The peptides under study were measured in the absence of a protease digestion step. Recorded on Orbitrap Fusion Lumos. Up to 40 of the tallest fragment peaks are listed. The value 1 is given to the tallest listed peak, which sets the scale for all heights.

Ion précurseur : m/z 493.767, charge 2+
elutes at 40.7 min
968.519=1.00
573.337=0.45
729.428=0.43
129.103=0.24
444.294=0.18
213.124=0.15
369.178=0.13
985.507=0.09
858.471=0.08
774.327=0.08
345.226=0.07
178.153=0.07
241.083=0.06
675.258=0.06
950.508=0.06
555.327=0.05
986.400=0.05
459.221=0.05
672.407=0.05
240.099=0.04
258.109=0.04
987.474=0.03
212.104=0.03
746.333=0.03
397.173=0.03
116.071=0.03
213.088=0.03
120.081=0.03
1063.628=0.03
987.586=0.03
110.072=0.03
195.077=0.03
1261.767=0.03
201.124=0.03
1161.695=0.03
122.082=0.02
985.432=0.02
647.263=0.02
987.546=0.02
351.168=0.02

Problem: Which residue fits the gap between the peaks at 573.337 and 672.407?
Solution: The gap is 99.070, which matches valine (V), residue mass 99.068.

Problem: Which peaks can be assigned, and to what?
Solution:
- y3 +RVA, 345.23
- y4 +V, 444.29
- y5 +E, 573.34
- y6 +V, 672.41
- y7 +G, 729.43
- y8 +E, 858.47
- b2 +QE, 258.11
- y5-H2O, 555.33
- b2-H2O, 240.10
- b2-NH3, 241.08
- b4-NH3, 397.17

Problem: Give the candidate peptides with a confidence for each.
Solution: QEGVEVRVA
Confidence in the match: 99%

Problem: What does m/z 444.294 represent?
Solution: At m/z 444.294 the ion is y4, which denotes the last 4 residues (VRVA), charge 1+.

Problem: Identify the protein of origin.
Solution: UDP-glucuronic acid decarboxylase 1 (UXS1, Q8NBZ7), residues 248 to 256.